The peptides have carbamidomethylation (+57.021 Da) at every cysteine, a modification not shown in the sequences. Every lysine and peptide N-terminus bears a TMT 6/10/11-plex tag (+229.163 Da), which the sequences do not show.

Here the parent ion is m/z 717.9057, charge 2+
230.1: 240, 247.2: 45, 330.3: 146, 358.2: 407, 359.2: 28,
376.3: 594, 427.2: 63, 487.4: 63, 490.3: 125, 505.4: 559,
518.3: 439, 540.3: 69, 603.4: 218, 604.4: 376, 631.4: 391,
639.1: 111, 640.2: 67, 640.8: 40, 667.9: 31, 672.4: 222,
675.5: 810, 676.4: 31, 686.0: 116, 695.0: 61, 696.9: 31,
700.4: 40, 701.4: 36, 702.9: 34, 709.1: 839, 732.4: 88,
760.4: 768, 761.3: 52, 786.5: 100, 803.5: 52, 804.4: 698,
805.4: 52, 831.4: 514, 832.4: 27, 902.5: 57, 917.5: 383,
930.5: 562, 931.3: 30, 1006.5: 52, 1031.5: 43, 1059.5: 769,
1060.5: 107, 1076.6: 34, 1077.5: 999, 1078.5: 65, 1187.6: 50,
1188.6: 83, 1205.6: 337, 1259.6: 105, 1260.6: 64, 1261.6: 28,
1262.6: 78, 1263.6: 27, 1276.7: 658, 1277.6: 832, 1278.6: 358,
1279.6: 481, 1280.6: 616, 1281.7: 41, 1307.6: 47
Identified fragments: 1077.5 y7, 709.1 parent-H2O 2+, 675.5 y4, 1059.5 b7, 760.4 b4, 804.4 y5, 376.3 y1, 930.5 b6, 505.4 y2, 831.4 b5, 518.3 b2, 358.2 b1, 631.4 b3, 917.5 y6, 604.4 y3, 603.4 a3, 330.3 a1, 490.3 a2, 1060.5 b7 13C, 786.5 y5-H2O, 732.4 a4, 1078.5 y7 13C, 487.4 y2-H2O, 902.5 a6, 803.5 a5, 761.3 b4 13C, 805.4 y5 13C, 1031.5 a7, 676.4 y4 13C, 931.3 b6 13C, 832.4 b5 13C
Peptide call: QCIEAVEK (99%)
PTMs: only the fixed ones
Explained intensity: 67%
Source protein: Rho GTPase-activating protein 15 (ARHGAP15, Q53QZ3)
Residues: 300-307
Organism: Homo sapiens

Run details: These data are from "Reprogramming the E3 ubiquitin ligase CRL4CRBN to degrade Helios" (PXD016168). The sample was prepared from Homo sapiens. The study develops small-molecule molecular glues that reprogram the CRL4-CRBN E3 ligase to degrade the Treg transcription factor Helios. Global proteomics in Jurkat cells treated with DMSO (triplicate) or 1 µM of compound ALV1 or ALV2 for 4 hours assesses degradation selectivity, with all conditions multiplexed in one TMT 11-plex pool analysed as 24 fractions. Sample conditions: run type: fraction series; strain: Jurkat; material: cells; health: T-cell acute lymphoblastic leukemia cell line; time: 4 hours; tmt channels: vehicle (DMSO) x3, ALV1 1 µM, ALV2 1 µM; fraction: 5. The protein sample was treated with trypsin for digestion. Mass spectrometer Orbitrap Fusion Lumos, fragmentation CID. Fragment masses are of low resolution, good to about 0.5 m/z.